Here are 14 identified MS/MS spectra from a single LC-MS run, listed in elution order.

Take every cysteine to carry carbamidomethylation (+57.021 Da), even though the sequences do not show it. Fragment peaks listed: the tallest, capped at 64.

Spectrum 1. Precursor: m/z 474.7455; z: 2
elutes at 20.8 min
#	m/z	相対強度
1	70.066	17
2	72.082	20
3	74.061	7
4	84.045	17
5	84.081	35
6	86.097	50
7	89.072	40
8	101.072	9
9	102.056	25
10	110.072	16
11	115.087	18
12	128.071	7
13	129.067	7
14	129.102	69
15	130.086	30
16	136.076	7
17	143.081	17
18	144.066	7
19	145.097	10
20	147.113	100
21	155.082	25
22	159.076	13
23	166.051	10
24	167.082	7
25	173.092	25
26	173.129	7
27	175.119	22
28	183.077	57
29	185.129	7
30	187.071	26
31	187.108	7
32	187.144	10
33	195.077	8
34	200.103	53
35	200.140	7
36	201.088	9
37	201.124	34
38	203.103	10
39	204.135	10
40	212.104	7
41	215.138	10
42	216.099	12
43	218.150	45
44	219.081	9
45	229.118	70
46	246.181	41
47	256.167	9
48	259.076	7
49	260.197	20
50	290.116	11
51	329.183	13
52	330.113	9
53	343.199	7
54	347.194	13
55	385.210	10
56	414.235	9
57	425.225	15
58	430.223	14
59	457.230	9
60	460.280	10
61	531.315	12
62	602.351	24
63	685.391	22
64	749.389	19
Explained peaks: [(84.045, "immonium E-H2O"), (84.081, "immonium K-NH3"), (86.097, "immonium L/I"), (101.072, "immonium Q"), (102.056, "immonium E"), (129.102, "y1-H2O"), (130.086, "y1-NH3"), (147.113, "y1"), (183.077, "b2-NH3"), (200.103, "b2"), (200.140, "y2-H2O"), (201.124, "y2-NH3"), (218.150, "y2"), (256.167, "AAL internal"), (290.116, "M[Oxidation]AA internal"), (329.183, "y3-H2O"), (330.113, "b3-NH3"), (347.194, "y3"), (385.210, "AALE internal"), (430.223, "y8-H2O++"), (460.280, "y4"), (531.315, "y5"), (602.351, "y6"), (685.391, "y7-CH4SO"), (749.389, "y7")]
Rank 1: AQM[Oxidation]AALEAK (0.99)

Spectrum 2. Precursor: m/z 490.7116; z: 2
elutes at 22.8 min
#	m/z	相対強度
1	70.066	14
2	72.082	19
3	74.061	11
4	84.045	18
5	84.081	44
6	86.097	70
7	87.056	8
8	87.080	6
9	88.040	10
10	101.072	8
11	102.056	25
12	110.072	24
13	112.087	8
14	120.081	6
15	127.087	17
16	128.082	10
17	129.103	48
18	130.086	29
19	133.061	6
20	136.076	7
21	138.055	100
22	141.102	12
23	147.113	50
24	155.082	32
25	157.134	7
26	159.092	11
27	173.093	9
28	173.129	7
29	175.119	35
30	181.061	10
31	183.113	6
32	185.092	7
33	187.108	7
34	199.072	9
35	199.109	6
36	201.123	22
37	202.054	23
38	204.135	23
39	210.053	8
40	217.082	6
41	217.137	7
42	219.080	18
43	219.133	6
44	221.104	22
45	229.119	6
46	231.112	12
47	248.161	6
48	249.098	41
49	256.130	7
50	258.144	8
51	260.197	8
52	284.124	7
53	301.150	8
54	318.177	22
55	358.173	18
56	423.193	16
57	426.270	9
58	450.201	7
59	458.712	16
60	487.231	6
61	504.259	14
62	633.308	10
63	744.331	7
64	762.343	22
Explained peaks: [(84.045, "immonium E-H2O"), (84.081, "immonium K-NH3"), (87.056, "immonium N"), (102.056, "immonium E"), (129.103, "y1-H2O"), (130.086, "y1-NH3"), (147.113, "y1"), (155.082, "b2-CH4SO"), (159.092, "immonium W"), (187.108, "y2-NH3"), (204.135, "y2"), (219.080, "b2"), (284.124, "b3-CH4SO"), (301.150, "y3-NH3"), (318.177, "y3"), (458.712, "prec-CH4SO++"), (487.231, "y4-NH3"), (504.259, "y4"), (744.331, "y6-H2O"), (762.343, "y6")]
Rank 1: AM[Oxidation]EEWNGK (0.99)

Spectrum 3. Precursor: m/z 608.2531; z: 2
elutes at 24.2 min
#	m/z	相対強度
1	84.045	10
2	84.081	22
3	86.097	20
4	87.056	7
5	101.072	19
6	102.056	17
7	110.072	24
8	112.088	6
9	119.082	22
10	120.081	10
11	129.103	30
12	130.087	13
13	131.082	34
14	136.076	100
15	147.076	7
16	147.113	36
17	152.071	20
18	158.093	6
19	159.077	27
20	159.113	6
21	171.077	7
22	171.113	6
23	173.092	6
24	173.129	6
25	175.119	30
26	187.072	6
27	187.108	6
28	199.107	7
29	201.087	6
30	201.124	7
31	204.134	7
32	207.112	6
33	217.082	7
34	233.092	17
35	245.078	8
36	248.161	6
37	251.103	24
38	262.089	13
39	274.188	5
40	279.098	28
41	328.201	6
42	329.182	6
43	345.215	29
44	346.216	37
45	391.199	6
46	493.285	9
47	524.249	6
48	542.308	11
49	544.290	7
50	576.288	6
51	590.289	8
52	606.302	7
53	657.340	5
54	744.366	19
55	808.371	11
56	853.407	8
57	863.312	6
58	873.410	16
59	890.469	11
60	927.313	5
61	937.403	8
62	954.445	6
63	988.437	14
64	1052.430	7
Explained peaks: [(84.045, "immonium E-H2O"), (87.056, "immonium N"), (102.056, "immonium E"), (112.088, "immonium R-NH3"), (136.076, "immonium Y"), (158.093, "y1-NH3"), (175.119, "y1"), (251.103, "a2"), (274.188, "y2"), (279.098, "b2"), (328.201, "y3-NH3"), (542.308, "y5-CH4SO"), (606.302, "y5"), (744.366, "y7-CH4SO"), (808.371, "y7"), (873.410, "y8-CH4SO"), (937.403, "y8"), (988.437, "y9-CH4SO"), (1052.430, "y9")]
Rank 1: YDESDNM[Oxidation]AVR (0.99)

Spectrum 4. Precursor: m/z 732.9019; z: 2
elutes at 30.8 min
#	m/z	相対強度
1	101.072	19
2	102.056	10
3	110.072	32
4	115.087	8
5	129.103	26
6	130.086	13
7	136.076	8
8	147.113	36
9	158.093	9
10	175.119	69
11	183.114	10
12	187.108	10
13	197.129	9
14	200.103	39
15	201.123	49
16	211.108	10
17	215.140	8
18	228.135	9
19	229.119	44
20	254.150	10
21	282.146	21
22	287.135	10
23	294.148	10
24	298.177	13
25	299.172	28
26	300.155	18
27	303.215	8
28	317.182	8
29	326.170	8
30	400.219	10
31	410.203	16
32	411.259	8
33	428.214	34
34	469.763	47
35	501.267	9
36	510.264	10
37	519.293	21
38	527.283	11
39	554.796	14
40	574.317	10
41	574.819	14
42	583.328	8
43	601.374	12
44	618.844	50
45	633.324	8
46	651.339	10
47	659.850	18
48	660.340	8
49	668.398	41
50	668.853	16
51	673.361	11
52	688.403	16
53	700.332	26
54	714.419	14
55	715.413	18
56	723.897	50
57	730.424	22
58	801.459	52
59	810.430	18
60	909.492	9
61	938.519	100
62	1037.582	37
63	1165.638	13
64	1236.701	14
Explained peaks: [(101.072, "immonium Q"), (102.056, "a1"), (110.072, "immonium H"), (129.103, "y1-H2O"), (130.086, "y1-NH3"), (147.113, "y1"), (200.103, "AQ internal"), (201.123, "a2"), (211.108, "b2-H2O"), (228.135, "QV internal"), (229.119, "b2"), (282.146, "b3-H2O"), (299.172, "VAQ internal"), (300.155, "b3"), (303.215, "y2"), (400.219, "a4"), (410.203, "b4-H2O"), (428.214, "b4"), (469.763, "y8++"), (510.264, "b5-NH3"), (519.293, "y9++"), (527.283, "b5"), (574.317, "y10-H2O++"), (574.819, "y10-NH3++"), (583.328, "y10++"), (601.374, "y5"), (618.844, "y11++"), (651.339, "b12-NH3++"), (659.850, "b12++"), (723.897, "prec-H2O++"), (730.424, "y6"), (801.459, "y7"), (938.519, "y8"), (1037.582, "y9"), (1165.638, "y10")]
Rank 1: EVAQVHAENAIRK (0.99)

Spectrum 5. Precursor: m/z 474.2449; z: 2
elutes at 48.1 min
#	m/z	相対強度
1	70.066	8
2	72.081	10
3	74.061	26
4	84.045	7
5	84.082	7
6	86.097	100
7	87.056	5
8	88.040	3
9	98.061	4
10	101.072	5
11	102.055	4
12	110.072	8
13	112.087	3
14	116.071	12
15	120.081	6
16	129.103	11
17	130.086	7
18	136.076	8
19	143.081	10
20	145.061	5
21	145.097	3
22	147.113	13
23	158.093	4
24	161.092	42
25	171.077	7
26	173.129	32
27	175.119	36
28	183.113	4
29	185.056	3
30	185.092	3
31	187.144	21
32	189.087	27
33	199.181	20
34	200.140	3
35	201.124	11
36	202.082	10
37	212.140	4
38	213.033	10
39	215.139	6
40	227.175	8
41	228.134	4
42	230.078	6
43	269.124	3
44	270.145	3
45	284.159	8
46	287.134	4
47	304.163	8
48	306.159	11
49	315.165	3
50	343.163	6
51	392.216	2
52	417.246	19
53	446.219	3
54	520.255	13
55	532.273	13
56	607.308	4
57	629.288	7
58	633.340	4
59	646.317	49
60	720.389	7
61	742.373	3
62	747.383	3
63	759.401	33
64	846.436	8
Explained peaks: [(74.061, "a1"), (84.045, "immonium E-H2O"), (86.097, "immonium L/I"), (87.056, "immonium N"), (88.040, "immonium D"), (102.055, "immonium E"), (112.087, "immonium R-NH3"), (158.093, "y1-NH3"), (161.092, "a2"), (171.077, "b2-H2O"), (173.129, "SL-CO internal"), (175.119, "y1"), (183.113, "SL-H2O internal"), (189.087, "b2"), (200.140, "LN-CO internal"), (201.124, "SL internal"), (202.082, "ND-CO internal"), (228.134, "LN internal"), (230.078, "ND internal"), (284.159, "b3-H2O"), (287.134, "y2-NH3"), (304.163, "y2"), (315.165, "SLN internal"), (343.163, "LND internal"), (417.246, "y3"), (532.273, "y4"), (629.288, "y5-NH3"), (646.317, "y5"), (742.373, "y6-NH3"), (759.401, "y6"), (846.436, "y7")]
Rank 1: TSLNDIER (0.99)

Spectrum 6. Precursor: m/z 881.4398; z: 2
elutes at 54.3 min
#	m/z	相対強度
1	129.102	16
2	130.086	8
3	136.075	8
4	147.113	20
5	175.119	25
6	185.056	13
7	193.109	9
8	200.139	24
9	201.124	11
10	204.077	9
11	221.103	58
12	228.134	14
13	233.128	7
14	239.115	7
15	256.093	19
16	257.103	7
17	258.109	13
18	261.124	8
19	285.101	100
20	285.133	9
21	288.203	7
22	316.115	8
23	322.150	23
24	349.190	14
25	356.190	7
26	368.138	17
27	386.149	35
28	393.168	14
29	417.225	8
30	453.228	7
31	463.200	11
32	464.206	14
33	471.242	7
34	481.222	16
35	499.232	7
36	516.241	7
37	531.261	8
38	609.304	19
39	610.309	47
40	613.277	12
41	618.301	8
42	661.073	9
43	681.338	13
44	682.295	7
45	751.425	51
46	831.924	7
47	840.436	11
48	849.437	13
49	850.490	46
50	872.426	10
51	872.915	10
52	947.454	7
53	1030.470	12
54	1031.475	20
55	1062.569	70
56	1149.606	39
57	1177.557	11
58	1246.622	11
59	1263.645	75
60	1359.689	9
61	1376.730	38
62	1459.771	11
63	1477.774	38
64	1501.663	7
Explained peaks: [(175.119, "y1"), (200.139, "IN-CO internal"), (221.103, "b2-CH4SO"), (228.134, "IN internal"), (239.115, "HT internal"), (285.101, "b2"), (288.203, "y2"), (322.150, "b3-CH4SO"), (368.138, "b3-H2O"), (386.149, "b3"), (471.242, "a4"), (481.222, "b4-H2O"), (499.232, "b4"), (613.277, "b5"), (682.295, "b6-H2O"), (751.425, "y7"), (849.437, "prec-CH4SO++"), (850.490, "y8"), (872.426, "prec-H2O++"), (947.454, "b9-CH4SO"), (1062.569, "y10"), (1149.606, "y11"), (1246.622, "y12-NH3"), (1263.645, "y12"), (1359.689, "y13-NH3"), (1376.730, "y13"), (1459.771, "y14-H2O"), (1477.774, "y14")]
Rank 1: M[Oxidation]HTINSPDVPSAHAIR (0.99)

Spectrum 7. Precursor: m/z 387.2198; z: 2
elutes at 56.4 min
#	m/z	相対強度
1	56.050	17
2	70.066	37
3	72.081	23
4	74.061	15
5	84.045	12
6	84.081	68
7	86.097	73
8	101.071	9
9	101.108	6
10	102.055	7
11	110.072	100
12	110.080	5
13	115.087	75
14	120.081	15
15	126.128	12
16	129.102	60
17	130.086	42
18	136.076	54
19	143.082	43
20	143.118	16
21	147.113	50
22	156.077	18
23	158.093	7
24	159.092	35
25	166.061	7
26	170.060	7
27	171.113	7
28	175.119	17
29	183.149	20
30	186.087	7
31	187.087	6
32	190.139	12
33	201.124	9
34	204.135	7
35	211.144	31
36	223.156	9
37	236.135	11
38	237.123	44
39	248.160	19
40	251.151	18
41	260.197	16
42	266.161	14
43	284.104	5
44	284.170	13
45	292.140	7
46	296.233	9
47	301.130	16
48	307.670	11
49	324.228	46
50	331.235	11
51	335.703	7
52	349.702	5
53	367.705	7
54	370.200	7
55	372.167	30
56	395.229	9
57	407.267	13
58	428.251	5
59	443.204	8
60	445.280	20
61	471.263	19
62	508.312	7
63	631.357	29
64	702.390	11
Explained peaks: [(84.081, "immonium K-NH3"), (86.097, "immonium L/I"), (101.108, "immonium K"), (115.087, "a2"), (129.102, "y1-H2O"), (130.086, "y1-NH3"), (143.082, "b2"), (147.113, "y1"), (159.092, "immonium W"), (260.197, "y2"), (307.670, "y5-NH3++"), (331.235, "y3"), (372.167, "AWN internal"), (428.251, "y4-NH3"), (443.204, "b4"), (445.280, "y4"), (631.357, "y5"), (702.390, "y6")]
Rank 1: AAWNALK (0.99)

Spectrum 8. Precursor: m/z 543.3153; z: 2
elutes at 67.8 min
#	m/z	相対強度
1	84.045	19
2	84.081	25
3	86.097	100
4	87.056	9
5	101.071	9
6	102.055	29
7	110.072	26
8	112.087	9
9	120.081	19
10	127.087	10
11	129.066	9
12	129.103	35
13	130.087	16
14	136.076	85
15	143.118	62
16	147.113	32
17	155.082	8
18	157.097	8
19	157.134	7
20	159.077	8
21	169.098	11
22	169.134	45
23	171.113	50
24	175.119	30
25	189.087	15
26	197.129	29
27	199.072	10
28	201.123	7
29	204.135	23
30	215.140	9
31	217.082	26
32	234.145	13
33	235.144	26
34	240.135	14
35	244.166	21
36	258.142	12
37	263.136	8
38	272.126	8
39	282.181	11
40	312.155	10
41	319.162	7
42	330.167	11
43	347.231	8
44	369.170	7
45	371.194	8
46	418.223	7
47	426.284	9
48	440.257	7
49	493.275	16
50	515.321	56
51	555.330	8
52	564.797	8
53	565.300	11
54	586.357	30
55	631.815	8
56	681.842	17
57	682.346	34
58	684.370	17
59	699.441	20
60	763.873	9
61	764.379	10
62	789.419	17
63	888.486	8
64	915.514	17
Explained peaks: [(84.045, "immonium E-H2O"), (84.081, "immonium K-NH3"), (86.097, "immonium L/I"), (102.055, "immonium E"), (129.103, "y1-H2O"), (130.087, "y1-NH3"), (143.118, "a2"), (147.113, "y1"), (171.113, "b2"), (234.145, "y2"), (240.135, "b3-H2O"), (258.142, "b3"), (282.181, "IAP internal"), (312.155, "SEI-H2O internal"), (330.167, "SEI internal"), (347.231, "y3"), (515.321, "y5"), (586.357, "y6"), (699.441, "y7"), (915.514, "y9")]
Rank 1: VASEIAPALSK (0.99)

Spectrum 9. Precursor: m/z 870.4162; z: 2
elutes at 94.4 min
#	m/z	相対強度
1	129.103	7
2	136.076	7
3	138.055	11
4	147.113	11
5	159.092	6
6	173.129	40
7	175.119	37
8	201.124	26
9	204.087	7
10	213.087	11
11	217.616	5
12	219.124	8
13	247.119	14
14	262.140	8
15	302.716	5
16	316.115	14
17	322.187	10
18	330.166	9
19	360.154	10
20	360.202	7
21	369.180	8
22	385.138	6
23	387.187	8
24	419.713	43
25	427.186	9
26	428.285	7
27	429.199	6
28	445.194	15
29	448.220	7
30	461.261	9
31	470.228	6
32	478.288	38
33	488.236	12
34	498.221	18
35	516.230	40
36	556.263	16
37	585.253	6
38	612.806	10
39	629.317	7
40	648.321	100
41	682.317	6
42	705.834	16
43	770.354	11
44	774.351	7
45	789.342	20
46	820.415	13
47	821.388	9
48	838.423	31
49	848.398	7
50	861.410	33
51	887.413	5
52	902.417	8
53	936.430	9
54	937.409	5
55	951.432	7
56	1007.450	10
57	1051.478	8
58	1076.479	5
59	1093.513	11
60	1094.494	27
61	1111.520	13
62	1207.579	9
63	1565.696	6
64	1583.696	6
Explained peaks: [(173.129, "a2"), (175.119, "y1"), (201.124, "b2"), (316.115, "EDA internal"), (330.166, "b3"), (387.187, "DAIS internal"), (427.186, "b4-H2O"), (429.199, "LEDA internal"), (445.194, "b4"), (461.261, "y3-NH3"), (478.288, "y3"), (488.236, "a5"), (498.221, "b5-H2O"), (516.230, "b5"), (556.263, "y10++"), (612.806, "y11++"), (629.317, "b6"), (648.321, "y12++"), (705.834, "y13++"), (770.354, "y14++"), (774.351, "b15-H2O++"), (820.415, "y7-H2O"), (821.388, "y7-NH3"), (838.423, "y7"), (861.410, "prec-H2O++"), (902.417, "b9"), (936.430, "y8-NH3"), (1007.450, "y9-NH3"), (1093.513, "y10-H2O"), (1094.494, "y10-NH3"), (1111.520, "y10"), (1207.579, "y11-NH3"), (1565.696, "b15")]
Rank 1: SLEDAISADTSGDFRR (0.99)

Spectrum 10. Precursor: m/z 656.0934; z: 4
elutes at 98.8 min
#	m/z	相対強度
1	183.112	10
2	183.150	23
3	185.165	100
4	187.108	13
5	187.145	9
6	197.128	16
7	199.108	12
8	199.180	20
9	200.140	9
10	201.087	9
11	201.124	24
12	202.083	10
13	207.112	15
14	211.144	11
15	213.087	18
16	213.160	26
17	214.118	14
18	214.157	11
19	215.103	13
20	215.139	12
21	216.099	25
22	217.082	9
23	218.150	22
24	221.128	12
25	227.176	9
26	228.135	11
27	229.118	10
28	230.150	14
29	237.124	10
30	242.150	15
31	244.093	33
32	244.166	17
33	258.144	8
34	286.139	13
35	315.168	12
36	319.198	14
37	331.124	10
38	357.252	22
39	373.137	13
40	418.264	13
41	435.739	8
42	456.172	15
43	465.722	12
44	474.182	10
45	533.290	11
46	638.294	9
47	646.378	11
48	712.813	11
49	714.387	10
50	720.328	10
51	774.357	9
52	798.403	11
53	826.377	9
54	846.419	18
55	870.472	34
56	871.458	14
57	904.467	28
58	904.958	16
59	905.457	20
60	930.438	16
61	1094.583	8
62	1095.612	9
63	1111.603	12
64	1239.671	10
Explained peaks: [(185.165, "a2"), (200.140, "y2-H2O"), (201.124, "y2-NH3"), (213.160, "b2"), (218.150, "y2"), (258.144, "y5-H2O++"), (319.198, "y3"), (373.137, "NEE internal"), (418.264, "y4"), (435.739, "y8++"), (456.172, "PDDQ internal"), (474.182, "NEET internal"), (533.290, "y5"), (646.378, "y6"), (870.472, "y8"), (904.467, "y16++"), (1094.583, "y10-NH3"), (1111.603, "y10"), (1239.671, "y11")]
Rank 1: IVNEETKPDDQIQQISHLDVTAK (0.90)

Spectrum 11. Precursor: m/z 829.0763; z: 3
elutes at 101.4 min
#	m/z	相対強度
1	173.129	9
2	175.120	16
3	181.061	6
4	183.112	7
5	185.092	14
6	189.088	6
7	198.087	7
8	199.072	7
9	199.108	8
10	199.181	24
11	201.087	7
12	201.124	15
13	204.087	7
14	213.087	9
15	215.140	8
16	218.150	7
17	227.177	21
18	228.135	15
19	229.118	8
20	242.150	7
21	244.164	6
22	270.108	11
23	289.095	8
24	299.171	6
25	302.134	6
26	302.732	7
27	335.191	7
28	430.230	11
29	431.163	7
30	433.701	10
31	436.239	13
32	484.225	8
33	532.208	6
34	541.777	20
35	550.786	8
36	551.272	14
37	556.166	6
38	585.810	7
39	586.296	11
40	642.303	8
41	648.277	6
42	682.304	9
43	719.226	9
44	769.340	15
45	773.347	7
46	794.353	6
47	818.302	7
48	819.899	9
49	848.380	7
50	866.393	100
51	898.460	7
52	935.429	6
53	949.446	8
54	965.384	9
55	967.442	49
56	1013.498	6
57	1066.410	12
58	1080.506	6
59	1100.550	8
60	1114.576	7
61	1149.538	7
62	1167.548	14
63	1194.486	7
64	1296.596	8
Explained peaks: [(173.129, "SL-CO internal"), (183.112, "SL-H2O internal"), (185.092, "PS internal"), (189.088, "ST internal"), (199.108, "TP internal"), (199.181, "a2"), (201.087, "AE internal"), (201.124, "SL internal"), (215.140, "LT internal"), (227.177, "b2"), (302.134, "TAE internal"), (335.191, "y3"), (431.163, "PSMD internal"), (433.701, "y8++"), (436.239, "y4"), (484.225, "y9++"), (532.208, "PSMDT internal"), (551.272, "y5"), (682.304, "y6"), (769.340, "y7"), (848.380, "y8-H2O"), (866.393, "y8"), (898.460, "b10-H2O"), (949.446, "y9-H2O"), (967.442, "y9"), (1080.506, "y10"), (1100.550, "b12-H2O"), (1149.538, "y11-H2O"), (1167.548, "y11"), (1296.596, "y12")]
Rank 1: ILGTGASTSQTTAESLTPSMDTSTK (0.90)

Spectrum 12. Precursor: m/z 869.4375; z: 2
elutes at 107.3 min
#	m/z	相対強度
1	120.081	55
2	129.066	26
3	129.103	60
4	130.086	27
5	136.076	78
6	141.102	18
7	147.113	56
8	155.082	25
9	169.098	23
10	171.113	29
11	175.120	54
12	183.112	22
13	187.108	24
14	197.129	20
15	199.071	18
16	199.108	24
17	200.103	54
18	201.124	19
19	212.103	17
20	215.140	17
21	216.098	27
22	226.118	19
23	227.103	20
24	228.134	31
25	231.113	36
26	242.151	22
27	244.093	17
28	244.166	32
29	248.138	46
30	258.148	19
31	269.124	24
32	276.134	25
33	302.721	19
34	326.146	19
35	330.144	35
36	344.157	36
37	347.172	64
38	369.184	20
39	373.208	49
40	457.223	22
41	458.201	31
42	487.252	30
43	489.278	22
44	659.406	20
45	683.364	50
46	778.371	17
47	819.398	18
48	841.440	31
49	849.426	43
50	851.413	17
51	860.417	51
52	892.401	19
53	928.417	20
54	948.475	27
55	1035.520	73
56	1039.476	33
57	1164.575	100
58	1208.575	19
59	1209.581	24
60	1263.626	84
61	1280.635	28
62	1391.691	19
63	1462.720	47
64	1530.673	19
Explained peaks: [(120.081, "immonium F"), (175.120, "y1"), (248.138, "a2"), (276.134, "b2"), (330.144, "b3-NH3"), (347.172, "b3"), (457.223, "b4-H2O"), (458.201, "b4-NH3"), (489.278, "y4"), (849.426, "y7"), (860.417, "prec-H2O++"), (948.475, "y8"), (1035.520, "y9"), (1164.575, "y10"), (1263.626, "y11"), (1391.691, "y12"), (1462.720, "y13")]
Rank 1: QFAQVESVCSLTVNR (0.99)

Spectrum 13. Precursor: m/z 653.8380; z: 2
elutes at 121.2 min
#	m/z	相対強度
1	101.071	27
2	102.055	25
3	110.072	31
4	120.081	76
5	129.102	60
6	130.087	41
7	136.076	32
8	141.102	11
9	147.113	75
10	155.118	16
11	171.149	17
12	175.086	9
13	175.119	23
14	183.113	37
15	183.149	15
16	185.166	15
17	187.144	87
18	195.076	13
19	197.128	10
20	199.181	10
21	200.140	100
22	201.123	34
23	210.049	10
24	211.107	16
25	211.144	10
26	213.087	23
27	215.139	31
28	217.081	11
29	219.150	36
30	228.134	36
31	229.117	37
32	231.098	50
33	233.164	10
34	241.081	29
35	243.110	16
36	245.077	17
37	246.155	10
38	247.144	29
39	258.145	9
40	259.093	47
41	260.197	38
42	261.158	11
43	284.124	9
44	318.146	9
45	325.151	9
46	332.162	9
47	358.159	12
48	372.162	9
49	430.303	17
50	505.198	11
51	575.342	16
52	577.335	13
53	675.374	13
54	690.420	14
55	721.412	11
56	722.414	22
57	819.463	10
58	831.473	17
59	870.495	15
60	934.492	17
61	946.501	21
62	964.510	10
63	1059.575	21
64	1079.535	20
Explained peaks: [(101.071, "immonium Q"), (120.081, "immonium F"), (129.102, "y1-H2O"), (130.087, "y1-NH3"), (147.113, "y1"), (200.140, "a2"), (211.107, "b2-NH3"), (228.134, "b2"), (260.197, "y2"), (325.151, "b3-H2O"), (575.342, "y5"), (722.414, "y6"), (946.501, "y8-H2O"), (964.510, "y8"), (1079.535, "y9")]
Rank 1: NLDNQFSDILK (0.95)
Looks chimeric with: EELDELM[Oxidation]AVIK, charge 2, m/z 653.33; its peaks: b2 259.093, y4 430.303, y5 577.335, y6 690.420, y7 819.463, y8 934.492

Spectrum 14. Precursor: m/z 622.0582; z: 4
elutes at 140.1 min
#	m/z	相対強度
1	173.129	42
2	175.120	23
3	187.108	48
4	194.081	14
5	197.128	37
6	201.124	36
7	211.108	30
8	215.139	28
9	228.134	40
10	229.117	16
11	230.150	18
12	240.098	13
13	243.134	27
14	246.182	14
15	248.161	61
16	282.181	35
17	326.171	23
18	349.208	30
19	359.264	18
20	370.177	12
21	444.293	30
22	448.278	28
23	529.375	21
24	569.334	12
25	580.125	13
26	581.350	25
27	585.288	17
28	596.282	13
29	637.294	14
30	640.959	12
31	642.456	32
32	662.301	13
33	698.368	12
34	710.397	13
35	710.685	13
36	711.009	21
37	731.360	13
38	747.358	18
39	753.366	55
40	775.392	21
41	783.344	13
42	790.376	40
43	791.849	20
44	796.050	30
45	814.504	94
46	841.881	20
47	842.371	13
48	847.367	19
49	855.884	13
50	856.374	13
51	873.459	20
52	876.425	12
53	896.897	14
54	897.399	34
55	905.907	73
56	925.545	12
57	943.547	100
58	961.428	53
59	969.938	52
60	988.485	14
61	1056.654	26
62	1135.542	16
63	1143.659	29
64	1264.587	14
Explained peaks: [(211.108, "b2-NH3"), (228.134, "b2"), (230.150, "y2-H2O"), (248.161, "y2"), (349.208, "y3"), (448.278, "y4"), (753.366, "y18+++"), (796.050, "y19+++"), (896.897, "b14-NH3++")]
Rank 1: VQQLMDRFERDFEDLDVTTK (0.90)
Looks chimeric with: VSIEGDLGLIVK, charge 2, m/z 621.87; its peaks: b2 187.108, y2 246.182, y3 359.264, y5 529.375, y6 642.456, y8 814.504, y9 943.547, y11 1143.659

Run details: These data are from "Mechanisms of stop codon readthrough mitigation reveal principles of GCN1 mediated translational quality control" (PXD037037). The study's record names Caenorhabditis elegans and Homo sapiens. Peptides were generated by digestion with trypsin. Recorded with HCD fragmentation (instrument: Q Exactive HF).